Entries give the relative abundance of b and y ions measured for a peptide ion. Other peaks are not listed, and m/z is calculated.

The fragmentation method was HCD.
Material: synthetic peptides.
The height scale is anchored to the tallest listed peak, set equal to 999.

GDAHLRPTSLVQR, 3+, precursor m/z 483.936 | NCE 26
173.056	59	b2
175.119	59	y1
303.178	44	y2
325.672	162	b6(2+)
381.152	147	b4
400.735	59	y7(2+)
402.246	73	y3
424.722	44	b8(2+)
468.238	73	b9(2+)
478.785	294	y8(2+)
494.236	44	b5
515.330	29	y4
524.780	73	b10(2+)
535.327	999	y9(2+)
574.315	59	b11(2+)
602.362	59	y5
603.857	544	y10(2+)
638.344	29	b12(2+)
639.375	279	y11(2+)
650.337	44	b6
703.410	29	y6
800.462	118	y7

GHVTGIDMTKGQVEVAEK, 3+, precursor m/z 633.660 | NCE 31
147.113	160	y1
195.088	999	b2
276.155	110	y2
294.156	380	b3
347.193	170	y3
395.204	60	b4
446.261	100	y4
452.225	40	b5
494.277	90	y9(2+)
544.801	30	y10(2+)
565.309	70	b6
575.304	70	y5
610.321	80	y11(2+)
613.303	40	b12(2+)
662.838	30	b13(2+)
667.835	70	y12(2+)
674.372	80	y6
680.336	140	b7
724.377	50	y13(2+)
727.359	50	b14(2+)
752.887	150	y14(2+)
802.430	40	y7
803.411	460	y15(2+)
811.377	80	b8
852.945	350	y16(2+)
859.452	380	y8
912.424	60	b9
987.547	100	y9
1088.595	80	y10
1219.635	30	y11
1334.662	40	y12

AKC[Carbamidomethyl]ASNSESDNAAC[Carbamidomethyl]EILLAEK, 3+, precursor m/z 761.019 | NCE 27
147.113	120	y1
200.139	130	b2
276.155	160	y2
347.193	470	y3
360.170	70	b3
424.682	30	b8(2+)
431.207	110	b4
460.277	400	y4
468.198	20	b9(2+)
488.263	300	y8(2+)
518.239	60	b5
523.781	70	y9(2+)
525.711	70	b10(2+)
559.300	30	y10(2+)
573.361	410	y5
582.733	220	b11(2+)
618.251	500	b12(2+)
632.282	110	b6
653.770	60	b13(2+)
686.445	310	y6
719.314	60	b7
733.785	40	b14(2+)
798.307	90	b15(2+)
815.487	519	y7
848.357	120	b8
854.849	40	b16(2+)
911.391	30	b17(2+)
935.389	60	b9
975.518	999	y8
1046.555	779	y9
1050.416	150	b10
1117.592	150	y10
1164.459	80	b11
1231.635	60	y11
1235.496	80	b12
1306.533	100	b13
1346.662	30	y12
1433.694	40	y13
1466.563	10	b14
1595.606	10	b15

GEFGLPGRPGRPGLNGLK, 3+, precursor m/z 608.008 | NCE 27
147.113	833	y1
187.071	333	b2
260.197	500	y2
659.889	999	y13(2+)
744.942	833	y15(2+)
781.913	166	b16(2+)
818.476	833	y16(2+)
838.455	333	b17(2+)

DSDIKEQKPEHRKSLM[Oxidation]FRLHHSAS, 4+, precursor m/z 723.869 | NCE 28
318.093	333	b3
574.970	666	y14(3+)
778.734	666	y19(3+)
821.433	999	y20(3+)
831.432	999	b20(3+)
877.119	666	b21(3+)

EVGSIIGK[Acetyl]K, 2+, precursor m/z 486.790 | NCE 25
147.113	100	y1
229.118	210	b2
300.708	60	y5(2+)
317.218	50	y2
344.224	30	y6(2+)
372.734	120	y7(2+)
373.172	20	b4
374.240	859	y3
487.324	999	y4
600.408	360	y5
687.440	110	y6
744.461	949	y7

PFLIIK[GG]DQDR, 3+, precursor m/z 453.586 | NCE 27
175.119	130	y1
245.128	370	b2
267.119	10	y4(2+)
290.146	120	y2
358.213	619	b3
388.188	220	y5(2+)
413.763	30	b6(2+)
418.204	340	y3
444.730	250	y6(2+)
471.297	579	b4
501.272	120	y7(2+)
533.231	999	y4
557.814	100	y8(2+)
584.381	200	b5
631.349	50	y9(2+)
775.369	370	y5
888.453	170	y6
1001.537	60	y7

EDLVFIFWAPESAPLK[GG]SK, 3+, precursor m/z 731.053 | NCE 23
234.145	30	y2
245.077	110	b2
343.713	50	y5(2+)
358.161	220	b3
457.229	140	b4
476.283	10	y3
535.796	579	y9(2+)
571.314	190	y10(2+)
604.298	70	b5
664.354	160	y11(2+)
686.420	200	y5
717.382	100	b6
737.888	589	y12(2+)
757.457	40	y6
794.430	370	y13(2+)
844.489	70	y7
864.450	70	b7
867.964	999	y14(2+)
917.499	220	y15(2+)
973.531	30	y8
974.041	100	y16(2+)
1031.554	20	y17(2+)
1050.530	50	b8
1070.584	529	y9
1121.567	70	b9
1141.621	90	y10
1327.700	30	y11
1474.769	10	y12

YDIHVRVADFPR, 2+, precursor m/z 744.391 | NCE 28
175.119	70	y1
272.172	50	y2
419.240	979	y3
529.241	20	b4
535.275	20	b9(2+)
548.804	20	y9(2+)
605.346	999	y10(2+)
628.309	20	b5
704.373	20	y6
784.410	10	b6
1069.542	759	b9
1216.611	30	b10
1313.664	10	b11

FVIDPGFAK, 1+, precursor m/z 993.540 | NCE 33
147.113	10	y1
218.150	50	y2
247.144	70	b2
365.218	50	y3
422.240	50	y4
475.255	40	b4
519.293	999	y5
629.329	20	b6
634.320	60	y6
747.404	40	y7
776.398	30	b7
847.435	20	b8